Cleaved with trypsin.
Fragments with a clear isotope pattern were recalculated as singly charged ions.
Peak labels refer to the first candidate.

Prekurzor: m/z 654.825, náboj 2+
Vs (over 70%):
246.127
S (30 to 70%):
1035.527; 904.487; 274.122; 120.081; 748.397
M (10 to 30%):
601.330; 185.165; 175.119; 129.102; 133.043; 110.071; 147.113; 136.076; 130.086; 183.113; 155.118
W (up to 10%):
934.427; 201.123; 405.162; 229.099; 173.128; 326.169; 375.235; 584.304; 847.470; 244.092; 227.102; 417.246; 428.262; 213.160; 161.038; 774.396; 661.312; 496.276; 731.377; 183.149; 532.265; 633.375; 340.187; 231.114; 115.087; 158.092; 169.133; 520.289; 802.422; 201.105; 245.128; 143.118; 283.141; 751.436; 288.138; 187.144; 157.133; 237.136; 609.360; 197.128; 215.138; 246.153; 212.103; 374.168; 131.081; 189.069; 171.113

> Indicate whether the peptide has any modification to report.
Yes, the peptide is modified: carbamidomethylation on C1.

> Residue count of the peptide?
Peptide length = 11 residues.

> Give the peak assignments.
175.12 = y1 +R; 375.24 = y3 +IS; 601.33 = y5 +PE; 748.40 = y6 +F; 847.47 = y7 +V; 904.49 = y8 +G; 1035.53 = y9 +M; 274.12 = b2 +C[+57.0215]L; 405.16 = b3 +M; 158.09 = y1-NH3; 584.30 = y5-NH3; 731.38 = y6-NH3; 133.04 = a1; 246.13 = a2; 173.13 = int. IS-CO; 183.11 = int. IS-H2O; 189.07 = int. MG; 201.12 = int. IS; 227.10 = int. PE; 245.13 = int. FP; 288.14 = int. MGV; 340.19 = int. PEI; 374.17 = int. FPE; 120.08 = immonium F

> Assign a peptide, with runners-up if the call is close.
C[+57.0215]LMGVFPEISR
Confidence: confident

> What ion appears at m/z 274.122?
That's b2 at m/z 274.122, in other words the first 2 residues (CL), charge 1+.

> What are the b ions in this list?
b2 and b3.

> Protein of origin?
SFRICE_000112 (SFRICE_000112, A0A2H1VZ07, Spodoptera frugiperda), residues 105 to 115; number of other genes with the same peptide: 2.